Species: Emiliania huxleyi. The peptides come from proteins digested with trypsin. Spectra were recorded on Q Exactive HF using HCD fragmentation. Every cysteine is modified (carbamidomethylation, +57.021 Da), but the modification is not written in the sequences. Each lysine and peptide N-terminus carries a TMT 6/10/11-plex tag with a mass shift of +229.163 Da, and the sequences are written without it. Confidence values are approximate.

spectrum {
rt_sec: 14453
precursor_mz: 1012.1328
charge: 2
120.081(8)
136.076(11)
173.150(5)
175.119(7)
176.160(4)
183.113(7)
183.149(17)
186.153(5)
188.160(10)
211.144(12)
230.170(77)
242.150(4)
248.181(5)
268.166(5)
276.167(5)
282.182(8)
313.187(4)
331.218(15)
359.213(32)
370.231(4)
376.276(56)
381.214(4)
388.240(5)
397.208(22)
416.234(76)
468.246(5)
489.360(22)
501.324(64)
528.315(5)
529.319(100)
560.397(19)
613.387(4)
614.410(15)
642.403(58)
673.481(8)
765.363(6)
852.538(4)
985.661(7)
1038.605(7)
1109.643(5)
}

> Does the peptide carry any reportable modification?
No, none to report.

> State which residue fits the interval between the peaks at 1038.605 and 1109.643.
The spacing comes out at 71.038. That corresponds to alanine (A), residue mass 71.037.

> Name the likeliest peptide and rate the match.
EGLLPLADALQLAIK
Estimated probability: 0.99

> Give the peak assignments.
m/z 183.149: int LP-28
m/z 211.144: int LP
m/z 230.170: cleaved tag
m/z 242.150: int LQ
m/z 282.182: int PLA
m/z 313.187: int ALQ
m/z 331.218: a1
m/z 359.213: b1
m/z 376.276: y1
m/z 388.240: a2
m/z 397.208: int PLAD
m/z 416.234: b2
m/z 468.246: int PLADA
m/z 489.360: y2
m/z 501.324: a3
m/z 529.319: b3
m/z 560.397: y3
m/z 614.410: a4
m/z 642.403: b4
m/z 673.481: y4
m/z 852.538: b6
m/z 985.661: y7
m/z 1038.605: b8
m/z 1109.643: b9

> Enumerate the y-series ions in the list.
y1, y2, y3, y4 and y7.

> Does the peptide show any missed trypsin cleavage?
None were missed.

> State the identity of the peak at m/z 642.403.
Peak m/z 642.403 -> b4: the first 4 residues (EGLL), charge 1+.